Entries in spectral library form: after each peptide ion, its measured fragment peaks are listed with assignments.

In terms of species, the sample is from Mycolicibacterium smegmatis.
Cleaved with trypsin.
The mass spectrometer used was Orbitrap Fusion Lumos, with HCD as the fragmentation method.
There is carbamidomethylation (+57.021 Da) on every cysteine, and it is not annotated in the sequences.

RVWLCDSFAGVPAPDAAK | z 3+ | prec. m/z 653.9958
161.12 2
169.10 3 internal-PA
171.14 3
178.22 9
185.35 2
221.90 3
235.11 2 internal-SF
266.32 3
276.06 5 internal-CD
284.12 5 internal-APD
289.18 3 y3
335.18 19 y7++
355.16 6 internal-APDA
379.96 3
381.17 4 internal-PAPD
389.29 3
402.83 3
402.93 3
442.25 5 b3
450.21 6 b7-H2O++
452.21 3 internal-PAPDA
501.26 34 y5
523.25 7 internal-PAPDAA
555.34 8 b4
572.30 6 y6
669.35 100 y7
715.37 4 b5
825.44 12 y9
830.40 8 b6
896.48 7 y10
899.42 9 b7-H2O
917.42 14 b7
917.52 4
1036.54 4
1064.49 11 b8
1072.85 3
1135.52 3 b9
1176.47 3
1192.55 36 b10
1198.95 3
1291.62 8 b11
1618.46 3
Conf.: very strong